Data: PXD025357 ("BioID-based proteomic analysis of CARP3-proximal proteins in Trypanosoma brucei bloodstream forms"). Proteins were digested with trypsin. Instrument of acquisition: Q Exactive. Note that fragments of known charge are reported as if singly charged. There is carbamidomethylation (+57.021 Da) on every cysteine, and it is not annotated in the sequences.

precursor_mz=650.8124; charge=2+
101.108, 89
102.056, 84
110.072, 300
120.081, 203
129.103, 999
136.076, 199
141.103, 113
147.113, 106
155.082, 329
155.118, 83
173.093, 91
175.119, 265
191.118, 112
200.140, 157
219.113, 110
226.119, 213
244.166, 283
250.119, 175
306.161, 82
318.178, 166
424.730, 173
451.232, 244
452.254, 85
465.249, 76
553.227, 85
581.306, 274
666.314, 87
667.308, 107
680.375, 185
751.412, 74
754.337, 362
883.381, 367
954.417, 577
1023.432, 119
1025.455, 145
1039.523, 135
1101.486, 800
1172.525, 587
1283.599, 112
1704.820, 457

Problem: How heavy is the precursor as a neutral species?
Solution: The neutral mass is 1299.610 Da, from (m/z − 1.00728) × 2.

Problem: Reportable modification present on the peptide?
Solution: None.

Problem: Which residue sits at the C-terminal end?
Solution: The residue is arginine (R).

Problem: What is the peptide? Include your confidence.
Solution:
#1 KAFAESTDFER (99%)

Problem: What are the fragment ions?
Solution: 175.119 [y1], 451.232 [y3], 667.308 [y5], 754.337 [y6], 883.381 [y7], 954.417 [y8], 1101.486 [y9], 1172.525 [y10], 200.140 [b2], 101.108 [a1], 191.118 [internal-AF-CO], 219.113 [internal-AF], 102.056 [Imm-E], 120.081 [Imm-F]

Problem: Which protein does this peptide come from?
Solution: Large ribosomal subunit protein eL14 (P55842), residues 100 to 110.

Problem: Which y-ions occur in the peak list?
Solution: y1, y3, y5, y6, y7, y8, y9 and y10.

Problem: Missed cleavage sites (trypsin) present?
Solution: Count: 1. Location: after K1.